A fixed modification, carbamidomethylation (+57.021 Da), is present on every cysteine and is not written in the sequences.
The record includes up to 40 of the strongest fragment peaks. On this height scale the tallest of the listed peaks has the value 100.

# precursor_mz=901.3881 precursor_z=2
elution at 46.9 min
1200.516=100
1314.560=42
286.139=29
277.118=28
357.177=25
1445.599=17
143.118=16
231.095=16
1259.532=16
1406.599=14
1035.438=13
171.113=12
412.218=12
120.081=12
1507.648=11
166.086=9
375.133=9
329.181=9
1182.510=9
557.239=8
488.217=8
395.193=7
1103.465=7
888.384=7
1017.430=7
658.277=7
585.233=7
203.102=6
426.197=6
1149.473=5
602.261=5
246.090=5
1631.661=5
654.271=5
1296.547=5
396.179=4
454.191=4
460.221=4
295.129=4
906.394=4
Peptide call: GIDAMNPSSRDDFTEF 99%
Chemical formula: C76H112N20O29S
Backbone bonds with an ion: 11 of 15
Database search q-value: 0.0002
Protein match: Eukaryotic translation initiation factor 3 subunit J (EIF3J, O75822)
Protein positions: 144-159
Taxon: Homo sapiens
Measured neutral mass: 1800.762 Da
Stretches of unproven order: G1-I2, S8-D11
Annotation:
1200.516=100 y10
1314.560=42 y11
286.139=29 b3
277.118=28 y2-H2O
357.177=25 b4
1445.599=17 y12
143.118=16 a2
231.095=16 internal TE
1259.532=16 b12
1406.599=14 b13
1035.438=13 n/a
171.113=12 b2
412.218=12 n/a
120.081=12 imm. F
1507.648=11 b14
166.086=9 y1
375.133=9 n/a
329.181=9 a4
1182.510=9 y10-H2O
557.239=8 n/a
488.217=8 b5
395.193=7 n/a
1103.465=7 y9
888.384=7 n/a
1017.430=7 n/a
658.277=7 y5
585.233=7 b6-NH3
203.102=6 internal TE-CO
426.197=6 n/a
1149.473=5 n/a
602.261=5 b6
246.090=5 internal MN
1631.661=5 y14
654.271=5 n/a
1296.547=5 y11-H2O
396.179=4 y3
454.191=4 n/a
460.221=4 a5
295.129=4 y2
906.394=4 n/a

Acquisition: In terms of species, the sample is from Homo sapiens. Anti-HA immunoprecipitation from HEK 293T cells; S-trap digestion with chymotrypsin, reduction and alkylation, Oasis HLB cleanup; nanoAcquity nanoLC on Q Exactive Plus, DDA Top10; Proteome Discoverer search for arginine methylation. Sample conditions: strain: HEK 293T; extract: chymotrypsin digest. Protease for the digest: chymotrypsin. Fragmentation = HCD.